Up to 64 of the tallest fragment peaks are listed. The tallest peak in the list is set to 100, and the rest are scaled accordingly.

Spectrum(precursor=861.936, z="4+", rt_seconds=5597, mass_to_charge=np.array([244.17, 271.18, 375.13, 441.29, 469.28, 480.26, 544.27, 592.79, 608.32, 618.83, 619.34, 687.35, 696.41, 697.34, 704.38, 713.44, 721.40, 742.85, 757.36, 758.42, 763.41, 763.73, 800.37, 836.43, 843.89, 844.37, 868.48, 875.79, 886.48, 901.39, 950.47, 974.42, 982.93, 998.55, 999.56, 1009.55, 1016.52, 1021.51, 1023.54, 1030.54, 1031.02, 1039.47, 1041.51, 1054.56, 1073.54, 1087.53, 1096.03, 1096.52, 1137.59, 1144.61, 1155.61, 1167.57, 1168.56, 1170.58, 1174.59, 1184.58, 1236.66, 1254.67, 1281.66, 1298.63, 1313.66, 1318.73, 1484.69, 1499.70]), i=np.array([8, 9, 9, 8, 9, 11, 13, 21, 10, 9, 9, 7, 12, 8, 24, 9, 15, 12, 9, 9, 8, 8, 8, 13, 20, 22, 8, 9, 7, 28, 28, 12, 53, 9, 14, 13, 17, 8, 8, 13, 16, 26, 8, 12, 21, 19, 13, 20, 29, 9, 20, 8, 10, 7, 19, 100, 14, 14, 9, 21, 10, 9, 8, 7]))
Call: AGGLGINLATADTVIIYDSDWNPHNDIQAFSR 90%
Mods: none | Intensity explained: 63% | Measured neutral mass: 3443.715 Da | Order taken from the database: A1-I6, N7-L8, A9-T10, A11-D12, A29-R32
Annotation: 441.29: a(6), 469.28: b(6), 480.26: y(4), 544.27: y(9) 2+, 592.79: y(10) 2+, 608.32: y(5), 696.41: b(8), 704.38: y(6)-NH3, 721.40: y(6), 742.85: y(12) 2+, 800.37: y(13) 2+, 836.43: y(7), 843.89: y(14) 2+, 868.48: b(10), 901.39: y(15) 2+, 950.47: y(8), 974.42: y(16)-NH3 2+, 982.93: y(16) 2+, 1039.47: y(17) 2+, 1054.56: b(12), 1087.53: y(9), 1096.03: y(18) 2+, 1096.52: y(18) 2+ isotope, 1137.59: b(13)-H2O, 1155.61: b(13), 1184.58: y(10), 1236.66: b(14)-H2O, 1254.67: b(14), 1298.63: y(11), 1484.69: y(12)

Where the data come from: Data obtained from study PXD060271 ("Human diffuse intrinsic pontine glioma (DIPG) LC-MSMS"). Species sampled: Homo sapiens. Digestion was done with trypsin. Measured on Q Exactive HF (HCD).